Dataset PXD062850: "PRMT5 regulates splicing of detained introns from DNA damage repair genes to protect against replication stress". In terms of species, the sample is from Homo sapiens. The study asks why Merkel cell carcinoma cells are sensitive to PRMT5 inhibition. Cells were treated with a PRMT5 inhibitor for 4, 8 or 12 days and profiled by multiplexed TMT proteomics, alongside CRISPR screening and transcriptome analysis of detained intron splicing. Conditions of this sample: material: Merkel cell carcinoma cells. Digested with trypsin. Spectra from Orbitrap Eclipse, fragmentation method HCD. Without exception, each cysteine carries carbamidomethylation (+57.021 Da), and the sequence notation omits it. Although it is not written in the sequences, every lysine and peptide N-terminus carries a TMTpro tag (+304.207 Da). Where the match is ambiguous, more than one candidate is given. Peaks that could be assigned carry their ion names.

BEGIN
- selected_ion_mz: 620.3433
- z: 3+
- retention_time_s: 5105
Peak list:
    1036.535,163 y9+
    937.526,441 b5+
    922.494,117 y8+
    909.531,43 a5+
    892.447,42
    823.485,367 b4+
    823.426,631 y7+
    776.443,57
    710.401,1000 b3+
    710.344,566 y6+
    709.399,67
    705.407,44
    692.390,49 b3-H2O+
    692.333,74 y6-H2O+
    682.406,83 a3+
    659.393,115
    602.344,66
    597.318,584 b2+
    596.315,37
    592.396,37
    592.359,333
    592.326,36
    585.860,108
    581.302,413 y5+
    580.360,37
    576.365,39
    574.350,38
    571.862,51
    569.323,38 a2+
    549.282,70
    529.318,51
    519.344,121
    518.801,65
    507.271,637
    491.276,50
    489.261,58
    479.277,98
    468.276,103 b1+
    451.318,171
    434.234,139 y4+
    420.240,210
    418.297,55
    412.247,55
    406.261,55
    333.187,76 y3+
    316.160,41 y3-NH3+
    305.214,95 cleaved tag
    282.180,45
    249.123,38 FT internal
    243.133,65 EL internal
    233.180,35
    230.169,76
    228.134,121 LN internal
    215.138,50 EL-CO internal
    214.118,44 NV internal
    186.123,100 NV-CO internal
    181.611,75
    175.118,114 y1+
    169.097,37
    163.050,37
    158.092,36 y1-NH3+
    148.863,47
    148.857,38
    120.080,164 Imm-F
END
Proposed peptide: YELLNVLEFTSAR
Conf.: 0.99
Alternatives: none
Calculated monoisotopic mass: 1858.0161 Da; Matched intensity: 64%; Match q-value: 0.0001; Protein match: Phospholipid-transporting ATPase IA (ATP8A1, Q9Y2Q0); Location: 541-553; Species: Homo sapiens; Stretches of unproven order: S11-A12